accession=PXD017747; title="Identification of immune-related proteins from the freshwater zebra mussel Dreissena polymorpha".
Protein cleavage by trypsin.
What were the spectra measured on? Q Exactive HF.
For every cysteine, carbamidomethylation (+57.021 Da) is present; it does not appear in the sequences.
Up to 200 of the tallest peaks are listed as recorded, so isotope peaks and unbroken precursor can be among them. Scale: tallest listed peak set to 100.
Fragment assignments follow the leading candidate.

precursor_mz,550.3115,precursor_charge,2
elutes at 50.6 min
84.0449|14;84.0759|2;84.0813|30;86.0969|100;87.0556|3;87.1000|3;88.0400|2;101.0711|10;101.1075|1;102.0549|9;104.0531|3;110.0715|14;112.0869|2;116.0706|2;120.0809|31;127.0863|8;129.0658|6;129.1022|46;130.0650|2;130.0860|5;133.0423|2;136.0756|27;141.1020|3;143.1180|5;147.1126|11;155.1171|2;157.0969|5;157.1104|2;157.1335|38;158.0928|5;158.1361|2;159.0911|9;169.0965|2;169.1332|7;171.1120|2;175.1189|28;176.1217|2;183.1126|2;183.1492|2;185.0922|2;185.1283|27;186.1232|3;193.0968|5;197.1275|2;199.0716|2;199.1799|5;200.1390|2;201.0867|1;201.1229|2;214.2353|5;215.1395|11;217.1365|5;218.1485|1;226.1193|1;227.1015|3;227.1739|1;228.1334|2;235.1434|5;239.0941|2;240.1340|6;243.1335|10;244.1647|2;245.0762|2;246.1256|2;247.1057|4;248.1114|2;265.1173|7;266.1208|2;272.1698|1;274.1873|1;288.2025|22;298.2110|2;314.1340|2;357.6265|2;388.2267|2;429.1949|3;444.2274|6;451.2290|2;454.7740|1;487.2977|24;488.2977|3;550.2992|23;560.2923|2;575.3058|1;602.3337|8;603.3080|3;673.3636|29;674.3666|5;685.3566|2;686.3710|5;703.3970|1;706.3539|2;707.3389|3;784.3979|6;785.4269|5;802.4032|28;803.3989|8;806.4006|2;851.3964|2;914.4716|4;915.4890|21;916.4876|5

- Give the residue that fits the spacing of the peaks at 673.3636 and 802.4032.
  With a residue mass of 129.0426, glutamate (E) matches the gap of 129.0396.

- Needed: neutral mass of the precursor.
  Subtract 1.00728 from the m/z and multiply the result by 2: 1098.608 Da.

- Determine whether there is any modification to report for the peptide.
  No, nothing to report.

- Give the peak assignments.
  175.1189 y1 +R, 274.1873 y2 +V, 388.2267 y3 +N, 487.2977 y4 +V, 673.3636 y6 +AD, 802.4032 y7 +E, 915.4890 y8 +L, 185.1283 b2 +AL, 298.2110 b3 +L, 158.0928 y1-NH3, 784.3979 y7-H2O, 157.1335 a2, 199.1799 internal LL-CO, 201.0867 internal EA, 215.1395 internal LE-CO, 227.1739 internal LL, 243.1335 internal LE, 429.1949 internal LEAD, 84.0449 immonium E-H2O, 86.0969 immonium L/I, 87.0556 immonium N, 88.0400 immonium D, 102.0549 immonium E, 112.0869 immonium R-NH3, 87.1000 immonium L/I+i, 158.1361 a2+i, 176.1217 y1+i, 488.2977 y4+i, 674.3666 y6+i, 916.4876 y8+i

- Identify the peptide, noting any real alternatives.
  ALLEADVNVR
Match confidence: secure

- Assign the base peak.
  At m/z 86.0969: immonium L/I, corresponding to the immonium ion of leucine or isoleucine.